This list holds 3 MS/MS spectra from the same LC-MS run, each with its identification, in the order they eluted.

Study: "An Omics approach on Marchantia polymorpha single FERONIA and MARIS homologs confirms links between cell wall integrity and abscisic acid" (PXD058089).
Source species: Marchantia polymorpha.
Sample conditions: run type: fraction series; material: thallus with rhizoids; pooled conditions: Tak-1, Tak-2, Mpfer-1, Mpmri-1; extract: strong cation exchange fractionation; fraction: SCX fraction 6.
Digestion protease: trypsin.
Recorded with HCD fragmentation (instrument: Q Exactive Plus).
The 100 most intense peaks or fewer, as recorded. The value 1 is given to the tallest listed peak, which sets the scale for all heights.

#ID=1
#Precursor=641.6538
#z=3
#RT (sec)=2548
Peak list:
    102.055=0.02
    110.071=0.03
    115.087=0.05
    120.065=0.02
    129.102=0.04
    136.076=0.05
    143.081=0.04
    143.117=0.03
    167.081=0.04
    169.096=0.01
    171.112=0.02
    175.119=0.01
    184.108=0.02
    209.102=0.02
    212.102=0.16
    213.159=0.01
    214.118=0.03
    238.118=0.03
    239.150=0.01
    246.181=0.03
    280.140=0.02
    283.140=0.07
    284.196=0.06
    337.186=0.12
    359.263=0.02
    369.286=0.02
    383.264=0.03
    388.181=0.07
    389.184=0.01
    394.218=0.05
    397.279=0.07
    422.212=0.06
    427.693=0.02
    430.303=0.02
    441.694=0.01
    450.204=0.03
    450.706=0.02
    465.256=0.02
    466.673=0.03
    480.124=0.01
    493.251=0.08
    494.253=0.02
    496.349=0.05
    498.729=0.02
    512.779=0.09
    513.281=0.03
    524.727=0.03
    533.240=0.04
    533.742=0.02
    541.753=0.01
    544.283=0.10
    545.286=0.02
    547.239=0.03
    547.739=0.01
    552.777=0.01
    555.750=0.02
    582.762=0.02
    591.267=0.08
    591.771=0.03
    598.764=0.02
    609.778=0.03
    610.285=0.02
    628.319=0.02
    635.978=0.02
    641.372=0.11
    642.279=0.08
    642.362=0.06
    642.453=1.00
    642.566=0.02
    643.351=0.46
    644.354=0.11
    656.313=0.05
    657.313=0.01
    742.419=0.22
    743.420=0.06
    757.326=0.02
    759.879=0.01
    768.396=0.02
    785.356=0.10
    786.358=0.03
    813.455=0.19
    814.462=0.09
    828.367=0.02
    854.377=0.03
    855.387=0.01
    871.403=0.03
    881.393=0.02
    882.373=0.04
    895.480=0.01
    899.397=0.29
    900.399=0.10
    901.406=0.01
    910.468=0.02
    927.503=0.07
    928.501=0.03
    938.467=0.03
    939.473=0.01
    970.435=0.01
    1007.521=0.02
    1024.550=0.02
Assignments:
y7	643.351
b9	899.397
y8	742.419
y9	813.455
int NP	212.102
y7 isotope	644.354
y6	544.283
b9 isotope	900.399
b8	785.356
y9 isotope	814.462
y11++	512.779
b6	493.251
b12++	591.267
int PNA	283.140
y10	927.503
y5	388.181
y8 isotope	743.420
b5	422.212
b7	656.313
a2	115.087
Y immonium	136.076
a5	394.218
b9-NH3	882.373
b2	143.081
y11++ isotope	513.281
b11-NH3++	547.239
H immonium	110.071
b8 isotope	786.358
b12++ isotope	591.771
b3	214.118
int AV-CO	143.117
b9++	450.204
y10 isotope	928.501
a9	871.403
b9++ isotope	450.706
int NP-CO	184.108
y11-NH3	1007.521
y1-H2O	102.055
y10-NH3	910.468
int AAH	280.140
y1	120.065
b11++	555.750
precursor-NH3+++	635.978
b6 isotope	494.253
y11	1024.550
b10++	498.729
b9-H2O	881.393
y6 isotope	545.286
int AH	209.102
int AV	171.112
a6	465.256
a7	628.319
b7 isotope	657.313
b11-NH3++ isotope	547.739
b15-NH3++	759.879
y5 isotope	389.184
b9 2nd isotope	901.406
b9-NH3++	441.694
Shortlist: {"AAAAHAYENPNAVVRPGGGT": "firm, 99%"}
Modifications: none
Theoretical neutral mass: 1921.9395 Da
Error: +0.1 ppm
Backbone bonds with an ion: 14 of 19
Protein: Uncharacterized protein (AXG93_2269s1110, A0A176VIP7)

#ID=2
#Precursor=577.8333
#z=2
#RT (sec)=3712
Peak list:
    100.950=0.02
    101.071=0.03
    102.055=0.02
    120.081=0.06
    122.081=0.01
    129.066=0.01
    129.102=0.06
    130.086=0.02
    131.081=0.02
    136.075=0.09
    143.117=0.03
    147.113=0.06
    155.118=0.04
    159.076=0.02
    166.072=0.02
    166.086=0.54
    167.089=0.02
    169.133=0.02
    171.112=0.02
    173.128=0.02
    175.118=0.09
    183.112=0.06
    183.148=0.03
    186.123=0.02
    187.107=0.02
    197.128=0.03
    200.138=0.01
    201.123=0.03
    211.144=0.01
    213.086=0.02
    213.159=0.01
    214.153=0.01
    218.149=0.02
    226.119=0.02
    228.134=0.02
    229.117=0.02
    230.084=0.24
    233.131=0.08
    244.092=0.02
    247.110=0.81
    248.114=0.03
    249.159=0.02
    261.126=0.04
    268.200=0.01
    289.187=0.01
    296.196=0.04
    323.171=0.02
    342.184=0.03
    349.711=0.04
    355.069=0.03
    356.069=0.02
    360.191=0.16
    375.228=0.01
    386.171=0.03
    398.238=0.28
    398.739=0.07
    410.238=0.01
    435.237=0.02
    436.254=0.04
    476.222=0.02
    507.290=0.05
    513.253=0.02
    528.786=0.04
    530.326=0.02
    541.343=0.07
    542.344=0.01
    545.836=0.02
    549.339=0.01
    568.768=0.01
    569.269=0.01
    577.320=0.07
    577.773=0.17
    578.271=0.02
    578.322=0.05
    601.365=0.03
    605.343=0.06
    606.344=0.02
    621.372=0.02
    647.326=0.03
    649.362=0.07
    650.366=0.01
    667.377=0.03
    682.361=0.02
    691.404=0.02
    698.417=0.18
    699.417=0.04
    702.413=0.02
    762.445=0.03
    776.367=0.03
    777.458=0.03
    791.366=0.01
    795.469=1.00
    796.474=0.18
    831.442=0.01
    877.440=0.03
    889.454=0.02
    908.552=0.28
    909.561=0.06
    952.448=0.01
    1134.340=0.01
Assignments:
y9	795.469
b2	247.110
y9++	398.238
y10	908.552
y8	698.417
y9 isotope	796.474
b3	360.191
int M(ox)L-CO	233.131
y9++ isotope	398.739
y1-H2O	129.102
y10 isotope	909.561
b2-CH4SO	183.112
y1	147.113
int PPGAIA	507.290
y8++	349.711
y8 isotope	699.417
b3-CH4SO	296.196
int PPGAI	436.254
int M(ox)L	261.126
y7	601.365
int GA-CO	101.071
b2 isotope	248.114
y2-NH3	201.123
int LP-CO	183.148
b3-H2O	342.184
precursor-CH4SO++	545.836
int PGA	226.119
y1-NH3	130.086
y2	218.149
b7	682.361
int PPGA	323.171
int LP	211.144
y2-H2O	200.138
y3	289.187
int PGAIA	410.238
int GA	129.066
Shortlist: {"VM(ox)LPPGAIAAAK": "firm, 99%"}
Modifications: oxidation on M2
Theoretical neutral mass: 1153.6529 Da
Error: -0.8 ppm
Backbone bonds with an ion: 8 of 11
Protein: Aminotransferase class I/classII large domain-containing protein (AXG93_4689s1670, A0A176WKI5)

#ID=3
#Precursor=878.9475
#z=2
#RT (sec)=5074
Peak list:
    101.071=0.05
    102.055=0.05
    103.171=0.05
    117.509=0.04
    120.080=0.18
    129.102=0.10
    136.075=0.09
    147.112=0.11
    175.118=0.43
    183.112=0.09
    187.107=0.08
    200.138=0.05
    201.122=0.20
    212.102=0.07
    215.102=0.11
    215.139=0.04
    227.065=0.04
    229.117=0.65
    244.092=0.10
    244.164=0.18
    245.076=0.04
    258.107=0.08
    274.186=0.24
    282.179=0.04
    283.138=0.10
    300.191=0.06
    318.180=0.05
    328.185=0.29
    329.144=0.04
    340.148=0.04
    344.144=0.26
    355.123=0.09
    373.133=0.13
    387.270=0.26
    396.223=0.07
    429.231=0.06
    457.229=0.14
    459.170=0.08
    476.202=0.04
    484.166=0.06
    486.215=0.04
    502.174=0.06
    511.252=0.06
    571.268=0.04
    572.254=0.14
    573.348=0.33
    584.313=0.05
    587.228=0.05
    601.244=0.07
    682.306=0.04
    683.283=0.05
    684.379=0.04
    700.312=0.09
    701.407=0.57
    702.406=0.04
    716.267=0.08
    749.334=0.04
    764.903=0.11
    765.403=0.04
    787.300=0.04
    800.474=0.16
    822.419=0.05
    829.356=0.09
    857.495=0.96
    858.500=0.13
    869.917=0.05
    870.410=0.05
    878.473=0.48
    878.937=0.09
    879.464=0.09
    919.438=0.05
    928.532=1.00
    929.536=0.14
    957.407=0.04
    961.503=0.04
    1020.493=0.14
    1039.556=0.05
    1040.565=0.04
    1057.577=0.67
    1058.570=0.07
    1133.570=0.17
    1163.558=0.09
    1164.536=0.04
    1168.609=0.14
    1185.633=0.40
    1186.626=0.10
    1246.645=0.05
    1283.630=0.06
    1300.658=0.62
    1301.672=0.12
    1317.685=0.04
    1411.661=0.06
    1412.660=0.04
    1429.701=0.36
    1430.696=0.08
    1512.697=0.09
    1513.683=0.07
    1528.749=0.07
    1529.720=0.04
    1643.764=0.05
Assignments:
y8	928.532
y7	857.495
y9	1057.577
b2	229.117
y11	1300.658
y5	701.407
y1	175.118
y10	1185.633
y12	1429.701
y4	573.348
b3	328.185
y3	387.270
int DVE	344.144
y2	274.186
a2	201.122
y6	800.474
y10-NH3	1168.609
y8 isotope	929.536
b5	572.254
b4	457.229
int EDQ	373.133
y7 isotope	858.500
y11 isotope	1301.672
int DV	215.102
int DQ	244.092
y10 isotope	1186.626
int EDQ-H2O	355.123
b7	829.356
b6	700.312
y12 isotope	1430.696
int QE	258.107
int DVED	459.170
int DV-CO	187.107
y11-NH3	1283.630
a3	300.191
a4	429.231
int EDQE	502.174
E immonium	102.055
y10-H2O++	584.313
y9-H2O	1039.556
b6-NH3	683.283
Q immonium	101.071
int QEA	329.144
int ED-H2O	227.065
b6-H2O	682.306
int ED	245.076
y9-H2O isotope	1040.565
b9	957.407
y5 isotope	702.406
y5-NH3	684.379
Shortlist: {"IDVEDQEAGVQWLVR": "firm, 99%"}
Modifications: none
Theoretical neutral mass: 1755.8792 Da
Error: +0.7 ppm
Backbone bonds with an ion: 13 of 14